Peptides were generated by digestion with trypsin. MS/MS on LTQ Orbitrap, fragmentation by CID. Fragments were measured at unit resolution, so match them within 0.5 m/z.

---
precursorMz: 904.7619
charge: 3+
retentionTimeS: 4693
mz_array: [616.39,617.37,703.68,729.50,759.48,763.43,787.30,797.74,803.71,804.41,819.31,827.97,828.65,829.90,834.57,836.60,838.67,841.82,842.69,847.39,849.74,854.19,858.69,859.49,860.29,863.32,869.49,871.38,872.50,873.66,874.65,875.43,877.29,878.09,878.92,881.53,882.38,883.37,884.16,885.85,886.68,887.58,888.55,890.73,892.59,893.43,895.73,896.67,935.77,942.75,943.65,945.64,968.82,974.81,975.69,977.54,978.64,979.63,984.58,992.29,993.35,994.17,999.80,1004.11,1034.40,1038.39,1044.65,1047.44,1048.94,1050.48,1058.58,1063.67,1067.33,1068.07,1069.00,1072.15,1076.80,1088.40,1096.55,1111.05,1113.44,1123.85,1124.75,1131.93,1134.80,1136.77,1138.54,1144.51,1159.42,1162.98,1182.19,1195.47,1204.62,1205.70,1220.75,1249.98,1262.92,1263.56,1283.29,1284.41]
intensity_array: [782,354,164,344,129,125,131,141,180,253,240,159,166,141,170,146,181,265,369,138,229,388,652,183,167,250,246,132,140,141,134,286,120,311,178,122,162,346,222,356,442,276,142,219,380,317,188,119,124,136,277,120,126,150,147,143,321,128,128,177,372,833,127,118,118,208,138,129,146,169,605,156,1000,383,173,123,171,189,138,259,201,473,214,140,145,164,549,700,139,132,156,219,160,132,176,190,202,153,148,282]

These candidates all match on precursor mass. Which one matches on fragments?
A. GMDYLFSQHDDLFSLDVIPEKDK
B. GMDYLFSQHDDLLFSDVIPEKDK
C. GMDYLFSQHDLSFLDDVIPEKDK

Choice C (GMDYLFSQHDLSFLDDVIPEKDK).

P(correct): 0.90
Peaks accounted for: y5+ at 616.39; y6+ at 729.50; y7+ at 828.65; y8+ at 943.65; y9+ at 1058.58; y12++ at 703.68; y17++ at 993.35; y18++ at 1067.33; y19++ at 1123.85; y21++ at 1262.92; b14++ at 827.97; y5+ iso1 at 617.37